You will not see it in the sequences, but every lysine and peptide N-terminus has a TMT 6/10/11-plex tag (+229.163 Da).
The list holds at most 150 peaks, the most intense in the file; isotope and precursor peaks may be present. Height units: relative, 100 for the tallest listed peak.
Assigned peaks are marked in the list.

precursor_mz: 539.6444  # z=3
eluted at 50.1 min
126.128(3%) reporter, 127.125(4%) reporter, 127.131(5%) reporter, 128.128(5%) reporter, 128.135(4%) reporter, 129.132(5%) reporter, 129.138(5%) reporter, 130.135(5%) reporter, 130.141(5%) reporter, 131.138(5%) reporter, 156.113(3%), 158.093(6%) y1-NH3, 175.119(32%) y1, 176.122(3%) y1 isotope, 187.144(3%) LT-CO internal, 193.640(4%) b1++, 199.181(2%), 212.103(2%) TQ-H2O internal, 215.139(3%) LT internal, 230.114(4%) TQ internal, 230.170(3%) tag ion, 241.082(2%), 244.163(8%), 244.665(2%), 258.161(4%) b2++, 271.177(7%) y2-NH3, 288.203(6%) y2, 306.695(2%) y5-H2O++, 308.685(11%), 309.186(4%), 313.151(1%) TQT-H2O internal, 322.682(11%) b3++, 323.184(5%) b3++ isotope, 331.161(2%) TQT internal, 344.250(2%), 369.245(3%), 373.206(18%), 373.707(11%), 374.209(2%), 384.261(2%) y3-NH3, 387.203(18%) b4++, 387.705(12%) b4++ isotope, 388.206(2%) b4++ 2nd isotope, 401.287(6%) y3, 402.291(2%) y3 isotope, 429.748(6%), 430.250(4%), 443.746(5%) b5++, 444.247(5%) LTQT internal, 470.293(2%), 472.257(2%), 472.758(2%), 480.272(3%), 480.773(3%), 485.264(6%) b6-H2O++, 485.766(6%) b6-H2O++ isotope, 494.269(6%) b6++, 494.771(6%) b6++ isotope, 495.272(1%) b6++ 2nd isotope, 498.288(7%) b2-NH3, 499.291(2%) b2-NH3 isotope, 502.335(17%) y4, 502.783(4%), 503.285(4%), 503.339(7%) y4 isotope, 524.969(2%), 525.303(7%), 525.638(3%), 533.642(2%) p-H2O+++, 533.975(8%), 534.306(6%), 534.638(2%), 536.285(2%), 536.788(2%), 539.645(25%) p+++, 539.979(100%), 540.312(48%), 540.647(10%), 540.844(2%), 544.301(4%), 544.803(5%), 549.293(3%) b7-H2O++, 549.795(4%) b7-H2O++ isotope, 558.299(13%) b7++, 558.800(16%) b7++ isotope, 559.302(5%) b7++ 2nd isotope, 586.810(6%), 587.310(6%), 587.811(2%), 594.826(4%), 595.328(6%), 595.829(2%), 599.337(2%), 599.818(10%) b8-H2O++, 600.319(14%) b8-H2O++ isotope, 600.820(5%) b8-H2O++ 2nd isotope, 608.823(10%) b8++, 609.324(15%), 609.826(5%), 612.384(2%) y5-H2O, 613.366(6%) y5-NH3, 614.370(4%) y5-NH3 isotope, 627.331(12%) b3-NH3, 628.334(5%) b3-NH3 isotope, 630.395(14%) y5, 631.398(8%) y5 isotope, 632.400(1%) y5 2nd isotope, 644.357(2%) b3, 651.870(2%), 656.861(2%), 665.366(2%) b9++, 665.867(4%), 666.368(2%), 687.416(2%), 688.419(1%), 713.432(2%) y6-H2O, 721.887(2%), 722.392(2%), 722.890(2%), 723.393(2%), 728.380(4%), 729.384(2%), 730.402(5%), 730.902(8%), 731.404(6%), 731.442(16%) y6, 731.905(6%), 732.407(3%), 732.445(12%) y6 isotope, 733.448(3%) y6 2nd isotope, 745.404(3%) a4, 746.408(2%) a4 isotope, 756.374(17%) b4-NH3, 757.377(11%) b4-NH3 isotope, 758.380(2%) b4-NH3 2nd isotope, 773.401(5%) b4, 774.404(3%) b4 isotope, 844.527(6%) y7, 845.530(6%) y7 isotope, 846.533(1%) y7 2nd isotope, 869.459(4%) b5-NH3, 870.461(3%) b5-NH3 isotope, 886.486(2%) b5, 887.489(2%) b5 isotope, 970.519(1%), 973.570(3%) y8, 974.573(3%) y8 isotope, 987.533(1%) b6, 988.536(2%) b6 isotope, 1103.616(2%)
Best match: REEELTQTLLR
Est. probability: 0.99
Modifications: only the fixed ones | Theoretical neutral mass: 1615.9096 Da | Mass error: +1.1 ppm | Intensity explained: 56% | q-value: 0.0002

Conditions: The sample comes from Drosophila melanogaster. The sample: run type: fraction series; strain: w1118; material: thorax (skeletal muscle), male; mixed conditions: age 1 week and 8 weeks; fraction: 8. Digestion protease: trypsin. These are HCD spectra acquired on Orbitrap Fusion.